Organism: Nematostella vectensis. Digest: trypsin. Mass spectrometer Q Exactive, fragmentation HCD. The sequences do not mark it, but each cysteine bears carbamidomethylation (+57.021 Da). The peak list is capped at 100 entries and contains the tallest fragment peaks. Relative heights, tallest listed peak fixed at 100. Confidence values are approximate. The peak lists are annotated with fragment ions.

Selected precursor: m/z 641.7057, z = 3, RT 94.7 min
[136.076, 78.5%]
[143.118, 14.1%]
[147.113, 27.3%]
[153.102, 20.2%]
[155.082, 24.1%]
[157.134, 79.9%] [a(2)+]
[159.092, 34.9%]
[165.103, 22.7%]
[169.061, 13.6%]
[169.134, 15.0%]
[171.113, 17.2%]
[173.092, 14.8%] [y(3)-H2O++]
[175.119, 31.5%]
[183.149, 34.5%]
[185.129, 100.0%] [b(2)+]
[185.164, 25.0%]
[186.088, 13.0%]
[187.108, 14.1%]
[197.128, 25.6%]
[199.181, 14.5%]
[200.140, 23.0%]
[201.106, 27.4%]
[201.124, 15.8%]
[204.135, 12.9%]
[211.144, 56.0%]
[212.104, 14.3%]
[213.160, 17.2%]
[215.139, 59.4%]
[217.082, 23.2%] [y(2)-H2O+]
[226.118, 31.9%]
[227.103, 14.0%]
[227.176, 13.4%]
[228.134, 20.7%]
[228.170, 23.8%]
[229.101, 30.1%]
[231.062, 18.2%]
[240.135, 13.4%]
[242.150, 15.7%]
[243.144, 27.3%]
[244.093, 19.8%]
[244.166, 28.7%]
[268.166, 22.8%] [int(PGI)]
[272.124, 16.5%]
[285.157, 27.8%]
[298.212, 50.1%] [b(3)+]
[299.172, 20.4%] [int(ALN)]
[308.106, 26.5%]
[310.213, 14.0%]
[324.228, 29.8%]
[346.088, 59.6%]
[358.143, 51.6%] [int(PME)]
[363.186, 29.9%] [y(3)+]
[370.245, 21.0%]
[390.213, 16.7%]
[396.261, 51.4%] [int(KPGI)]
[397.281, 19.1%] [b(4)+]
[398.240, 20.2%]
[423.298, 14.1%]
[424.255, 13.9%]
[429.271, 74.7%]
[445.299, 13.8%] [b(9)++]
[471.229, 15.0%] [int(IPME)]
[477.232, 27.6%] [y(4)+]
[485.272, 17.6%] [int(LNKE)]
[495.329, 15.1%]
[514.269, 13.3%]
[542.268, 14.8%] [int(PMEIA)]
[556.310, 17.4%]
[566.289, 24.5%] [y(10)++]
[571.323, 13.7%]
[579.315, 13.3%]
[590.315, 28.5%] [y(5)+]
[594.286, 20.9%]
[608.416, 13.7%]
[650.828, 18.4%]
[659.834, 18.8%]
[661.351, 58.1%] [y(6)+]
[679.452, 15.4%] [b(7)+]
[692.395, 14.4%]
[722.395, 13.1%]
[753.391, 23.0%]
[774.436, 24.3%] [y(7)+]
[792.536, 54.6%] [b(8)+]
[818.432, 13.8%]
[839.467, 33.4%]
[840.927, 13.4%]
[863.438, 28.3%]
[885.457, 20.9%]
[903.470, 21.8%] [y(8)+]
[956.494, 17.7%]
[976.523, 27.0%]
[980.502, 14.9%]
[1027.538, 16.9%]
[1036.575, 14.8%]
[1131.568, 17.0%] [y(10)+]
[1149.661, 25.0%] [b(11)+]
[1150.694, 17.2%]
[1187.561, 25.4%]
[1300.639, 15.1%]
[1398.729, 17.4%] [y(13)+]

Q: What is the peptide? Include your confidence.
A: IAIVKPGIPMEIALNKES [0.99]

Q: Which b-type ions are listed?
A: b2, b3, b4, b7, b8, b9 and b11.

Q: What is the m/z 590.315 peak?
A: It is y(5)+ at m/z 590.315: the last 5 residues (LNKES), charge 1+.

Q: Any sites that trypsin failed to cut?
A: n = 1; after K16.